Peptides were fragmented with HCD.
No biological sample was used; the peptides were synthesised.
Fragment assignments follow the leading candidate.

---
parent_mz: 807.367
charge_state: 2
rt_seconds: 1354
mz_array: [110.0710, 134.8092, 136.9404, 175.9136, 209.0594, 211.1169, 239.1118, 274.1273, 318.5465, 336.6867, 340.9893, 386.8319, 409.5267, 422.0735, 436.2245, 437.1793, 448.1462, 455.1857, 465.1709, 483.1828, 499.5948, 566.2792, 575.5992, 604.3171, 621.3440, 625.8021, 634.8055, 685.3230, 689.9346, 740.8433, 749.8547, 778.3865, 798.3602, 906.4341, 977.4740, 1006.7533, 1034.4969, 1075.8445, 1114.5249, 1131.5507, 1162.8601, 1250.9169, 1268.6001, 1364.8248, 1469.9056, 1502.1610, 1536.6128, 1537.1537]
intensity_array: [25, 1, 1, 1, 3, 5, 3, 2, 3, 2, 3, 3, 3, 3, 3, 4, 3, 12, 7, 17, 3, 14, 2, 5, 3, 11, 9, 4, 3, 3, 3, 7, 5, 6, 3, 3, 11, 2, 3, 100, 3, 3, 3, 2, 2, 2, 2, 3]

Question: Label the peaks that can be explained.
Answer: 436.2245 -> y3 +NFR, 604.3171 -> y5 +PA, 778.3865 -> y7 +SS, 906.4341 -> y8 +Q, 977.4740 -> y9 +A, 1034.4969 -> y10 +G, 1131.5507 -> y11 +P, 566.2792 -> y11(2+), 1268.6001 -> y12 +H, 634.8055 -> y12(2+), 685.3230 -> y13(2+) +T, 749.8547 -> y14(2+) +E, 483.1828 -> b4, 1114.5249 -> y11-17, 625.8021 -> y12-18(2+), 740.8433 -> y14-18(2+), 465.1709 -> b4-18, 455.1857 -> a4, 798.3602 -> p-18(2+), 211.1169 -> TH-28 internal, 239.1118 -> TH internal, 110.0710 -> imm H

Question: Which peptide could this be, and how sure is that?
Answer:
1) DETHPGAQSSPANFR (prob. 99%)

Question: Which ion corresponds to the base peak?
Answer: At m/z 1131.5507: y11, corresponding to the last 11 residues (PGAQSSPANFR), charge 1+.